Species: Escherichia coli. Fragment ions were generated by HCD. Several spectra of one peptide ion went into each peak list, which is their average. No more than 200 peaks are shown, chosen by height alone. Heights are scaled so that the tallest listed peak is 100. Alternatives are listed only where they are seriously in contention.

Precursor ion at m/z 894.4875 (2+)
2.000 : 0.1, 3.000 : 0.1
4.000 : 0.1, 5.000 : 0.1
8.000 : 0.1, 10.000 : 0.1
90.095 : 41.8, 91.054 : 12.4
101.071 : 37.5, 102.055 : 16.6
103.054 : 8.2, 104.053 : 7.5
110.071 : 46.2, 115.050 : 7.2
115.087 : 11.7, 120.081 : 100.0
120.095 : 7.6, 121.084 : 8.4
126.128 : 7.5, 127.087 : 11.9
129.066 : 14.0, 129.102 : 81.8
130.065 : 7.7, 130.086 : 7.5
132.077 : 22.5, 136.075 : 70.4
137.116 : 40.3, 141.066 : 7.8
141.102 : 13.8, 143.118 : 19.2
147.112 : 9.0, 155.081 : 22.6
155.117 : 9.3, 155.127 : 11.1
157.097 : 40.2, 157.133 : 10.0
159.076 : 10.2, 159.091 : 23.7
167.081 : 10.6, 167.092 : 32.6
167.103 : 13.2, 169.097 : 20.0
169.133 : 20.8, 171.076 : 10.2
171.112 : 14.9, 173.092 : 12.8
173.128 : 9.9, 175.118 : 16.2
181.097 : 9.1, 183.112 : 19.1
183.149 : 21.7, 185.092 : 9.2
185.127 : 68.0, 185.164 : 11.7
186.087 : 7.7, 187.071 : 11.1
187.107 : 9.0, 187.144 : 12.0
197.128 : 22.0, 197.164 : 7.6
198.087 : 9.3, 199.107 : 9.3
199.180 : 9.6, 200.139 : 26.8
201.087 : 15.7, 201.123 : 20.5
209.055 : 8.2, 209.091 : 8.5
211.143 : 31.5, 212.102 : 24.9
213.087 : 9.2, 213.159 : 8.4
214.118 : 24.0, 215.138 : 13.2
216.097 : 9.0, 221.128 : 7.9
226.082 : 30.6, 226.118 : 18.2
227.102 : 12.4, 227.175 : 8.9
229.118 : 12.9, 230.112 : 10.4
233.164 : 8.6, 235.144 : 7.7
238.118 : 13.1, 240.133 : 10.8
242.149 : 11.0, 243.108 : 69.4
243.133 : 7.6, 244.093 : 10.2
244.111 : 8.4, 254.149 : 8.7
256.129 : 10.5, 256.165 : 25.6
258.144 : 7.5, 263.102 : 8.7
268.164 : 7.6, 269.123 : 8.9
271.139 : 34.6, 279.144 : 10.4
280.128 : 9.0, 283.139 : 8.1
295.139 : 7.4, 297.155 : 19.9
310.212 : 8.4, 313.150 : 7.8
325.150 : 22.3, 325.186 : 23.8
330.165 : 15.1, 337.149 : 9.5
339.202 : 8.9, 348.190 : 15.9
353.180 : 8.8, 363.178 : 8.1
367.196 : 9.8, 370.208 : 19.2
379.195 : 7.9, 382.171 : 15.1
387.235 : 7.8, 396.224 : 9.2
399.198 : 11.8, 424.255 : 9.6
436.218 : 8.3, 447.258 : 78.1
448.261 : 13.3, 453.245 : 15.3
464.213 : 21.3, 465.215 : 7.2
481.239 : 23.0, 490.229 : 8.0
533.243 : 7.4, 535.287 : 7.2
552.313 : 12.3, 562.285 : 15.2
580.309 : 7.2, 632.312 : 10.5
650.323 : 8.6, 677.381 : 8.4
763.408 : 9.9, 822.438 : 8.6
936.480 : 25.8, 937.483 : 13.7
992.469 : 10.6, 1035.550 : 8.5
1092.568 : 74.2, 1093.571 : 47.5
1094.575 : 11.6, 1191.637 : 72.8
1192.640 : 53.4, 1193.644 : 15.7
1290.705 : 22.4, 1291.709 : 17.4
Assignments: 101.071 imm Q; 120.081 imm F; 121.084 imm F isotope; 129.102 a2; 136.075 imm Y; 157.097 b2; 185.127 y1; 256.165 b3; 271.139 internal-GVN; 348.190 y2; 353.180 b4-17; 370.208 b4; 399.198 internal-GVNQ; 447.258 y3; 448.261 y3 isotope; 481.239 b5-17; 490.229 internal-NLFD; 562.285 y4; 580.309 b6-17; 822.438 y6; 936.480 y7; 937.483 y7 isotope; 1035.550 y8; 1092.568 y9; 1093.571 y9 isotope; 1094.575 y9 2nd isotope; 1191.637 y10; 1192.640 y10 isotope; 1193.644 y10 2nd isotope; 1290.705 y11; 1291.709 y11 isotope
What it could be:
* VGVNQVVGVNLFDVYR(+10) [secure]
Modifications: a heavy SILAC label on R16
Explained intensity: 40%
Bonds covered: 13 of 15
Source protein: Phenylalanine--tRNA ligase beta subunit (pheT, P07395)
Position in protein: 730-745